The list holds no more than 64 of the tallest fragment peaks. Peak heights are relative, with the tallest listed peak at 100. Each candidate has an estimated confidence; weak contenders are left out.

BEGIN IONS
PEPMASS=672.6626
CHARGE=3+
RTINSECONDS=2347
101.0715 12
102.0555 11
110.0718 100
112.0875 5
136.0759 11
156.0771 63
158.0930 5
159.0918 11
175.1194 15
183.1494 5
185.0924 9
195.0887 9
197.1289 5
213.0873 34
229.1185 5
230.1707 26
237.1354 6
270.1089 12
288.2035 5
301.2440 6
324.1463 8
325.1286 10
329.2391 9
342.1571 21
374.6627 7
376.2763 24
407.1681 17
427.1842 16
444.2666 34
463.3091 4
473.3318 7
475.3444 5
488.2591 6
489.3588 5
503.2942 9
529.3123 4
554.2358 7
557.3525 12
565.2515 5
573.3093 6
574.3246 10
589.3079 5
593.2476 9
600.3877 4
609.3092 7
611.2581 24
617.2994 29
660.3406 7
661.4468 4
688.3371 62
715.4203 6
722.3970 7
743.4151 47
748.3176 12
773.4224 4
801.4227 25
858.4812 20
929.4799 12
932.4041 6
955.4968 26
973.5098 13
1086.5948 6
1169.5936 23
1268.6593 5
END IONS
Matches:
#1 (tmt)-VDIDAPDVDVHGPDWH: 99%
PTMs: a TMT 6/10/11-plex tag on the N-terminus; Calculated mass: 2014.9588 Da; Mass error: +3.6 ppm; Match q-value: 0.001; From protein: Neuroblast differentiation-associated protein AHNAK (AHNAK, Q09666); Protein's organism: Homo sapiens; Residues the ladder does not order: D4-A5, P6-D7, V8-D9, P13-D14
Explained peaks: 110.0718 imm(H), 156.0771 y1, 743.4151 b5, 213.0873 int(PD), 444.2666 b2, 955.4968 b7, 230.1707 tag ion, 611.2581 y5, 1169.5936 b9, 342.1571 y2, 407.1681 int(HGPD), 427.1842 int(PDVD), 270.1089 int(GPD), 557.3525 b3, 748.3176 y6, 159.0918 imm(W), 329.2391 b1, 593.2476 y5-H2O, 195.0887 int(HG), 185.0924 int(PD-CO), 324.1463 y2-H2O, 554.2358 y4, 374.6627 y6 2+, 237.1354 int(VH), 715.4203 a5, 301.2440 a1, 1268.6593 b10, 229.1185 int(DI)

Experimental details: The specimen is from Homo sapiens. Conditions of this sample: run type: fraction series; material: synovial tissue; mixed groups: rheumatoid arthritis pools and osteoarthritis pools; extract: high pH reversed-phase peptide fraction. The digestion used trypsin. Instrument used: Q Exactive. Fragmentation used: HCD.